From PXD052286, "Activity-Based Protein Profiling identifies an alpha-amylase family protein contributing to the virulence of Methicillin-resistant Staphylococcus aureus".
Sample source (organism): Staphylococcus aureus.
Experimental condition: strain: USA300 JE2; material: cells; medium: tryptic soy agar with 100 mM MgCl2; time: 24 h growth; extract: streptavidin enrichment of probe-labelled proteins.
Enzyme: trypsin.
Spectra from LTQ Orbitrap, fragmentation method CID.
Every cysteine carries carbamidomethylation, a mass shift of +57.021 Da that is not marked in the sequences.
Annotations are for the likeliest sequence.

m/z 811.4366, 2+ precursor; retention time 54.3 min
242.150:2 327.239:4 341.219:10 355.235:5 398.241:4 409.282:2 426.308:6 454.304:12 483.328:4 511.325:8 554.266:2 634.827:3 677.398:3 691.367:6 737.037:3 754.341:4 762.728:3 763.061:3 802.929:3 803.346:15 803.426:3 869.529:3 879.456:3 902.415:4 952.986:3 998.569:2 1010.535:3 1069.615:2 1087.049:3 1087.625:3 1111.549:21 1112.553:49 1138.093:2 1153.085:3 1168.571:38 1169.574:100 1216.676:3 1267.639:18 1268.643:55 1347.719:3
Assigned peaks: 242.150 (b3) | 327.239 (a4) | 341.219 (int GAIV) | 355.235 (b4) | 426.308 (a5) | 454.304 (b5) | 483.328 (a6) | 511.325 (b6) | 554.266 (y4) | 754.341 (y6) | 802.929 (p-17^2) | 803.426 (p-17^2+i) | 1111.549 (y9) | 1168.571 (y10) | 1267.639 (y11)
Sequence: IGAIVGPLFEAFMEK
Estimated probability: 0.90
Other possibilities: -
Molecular formula: C77H120N16O20S; Calculated monoisotopic mass: 1620.8586 Da; Bonds covered: 6 of 14; Order not fixed by the main ion series: I1-A3, P7-F9, E10-A11, F12-K15